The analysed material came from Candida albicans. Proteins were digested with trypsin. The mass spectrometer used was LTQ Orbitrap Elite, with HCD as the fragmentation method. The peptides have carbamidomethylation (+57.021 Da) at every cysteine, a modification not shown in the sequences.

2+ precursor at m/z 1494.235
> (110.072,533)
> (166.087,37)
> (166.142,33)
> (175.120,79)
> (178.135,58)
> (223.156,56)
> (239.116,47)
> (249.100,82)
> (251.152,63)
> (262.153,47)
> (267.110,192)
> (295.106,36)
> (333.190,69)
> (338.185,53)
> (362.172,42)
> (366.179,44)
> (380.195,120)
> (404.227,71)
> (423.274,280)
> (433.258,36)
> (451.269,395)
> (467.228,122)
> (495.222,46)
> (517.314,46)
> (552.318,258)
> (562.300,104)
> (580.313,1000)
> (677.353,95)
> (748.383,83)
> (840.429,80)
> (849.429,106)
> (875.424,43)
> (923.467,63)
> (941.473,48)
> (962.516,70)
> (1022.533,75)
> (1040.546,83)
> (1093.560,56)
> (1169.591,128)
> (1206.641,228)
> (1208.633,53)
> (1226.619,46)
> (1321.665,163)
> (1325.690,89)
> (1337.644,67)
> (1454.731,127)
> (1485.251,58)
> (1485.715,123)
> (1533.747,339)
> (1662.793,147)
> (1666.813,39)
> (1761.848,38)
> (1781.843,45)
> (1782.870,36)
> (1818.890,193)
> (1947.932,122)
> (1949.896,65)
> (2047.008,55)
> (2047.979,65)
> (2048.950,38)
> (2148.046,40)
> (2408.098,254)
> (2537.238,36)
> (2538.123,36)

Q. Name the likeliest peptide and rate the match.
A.
1. LSLHEPYTVEGVEPDDLMLTACLAASR (confidence 99%)

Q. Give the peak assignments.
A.
- b5, 580.313
- imm. H, 110.072
- b4, 451.269
- y14, 1533.747
- a4, 423.274
- a5, 552.318
- y11, 1206.641
- y17, 1818.890
- internal HE, 267.110
- y12, 1321.665
- y15, 1662.793
- b10, 1169.591
- b13, 1454.731
- precursor-NH3++, 1485.715
- y18, 1947.932
- internal SLHE, 467.228
- internal LHE, 380.195
- y8, 849.429
- b5-H2O, 562.300
- y6, 677.353
- b12, 1325.690
- b9, 1040.546
- y7, 748.383
- internal HE-H2O, 249.100
- b7, 840.429
- y1, 175.120
- b9-H2O, 1022.533
- y4, 404.227
- y9, 962.516
- y3, 333.190
- y24++, 1337.644
- b8-H2O, 923.467
- internal LH, 251.152
- precursor-H2O++, 1485.251
- y10, 1093.560
- internal LH-CO, 223.156
- y19, 2047.008
- internal SLH, 338.185
- b8, 941.473
- internal HE-CO, 239.116
- y2, 262.153
- y5, 517.314
- b11, 1226.619
- b16, 1781.843
- internal PYT, 362.172
- y20, 2148.046
- b15, 1666.813
- y16, 1761.848
- y23, 2537.238
- b4-H2O, 433.258

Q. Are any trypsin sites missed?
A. Count: 0.

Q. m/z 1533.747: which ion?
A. At m/z 1533.747: y14, corresponding to the last 14 residues (PDDLMLTACLAASR), charge 1+.

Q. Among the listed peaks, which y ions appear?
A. y1, y2, y3, y4, y5, y6, y7, y8, y9, y10, y11, y12, y14, y15, y16, y17, y18, y19, y20, y23 and y24.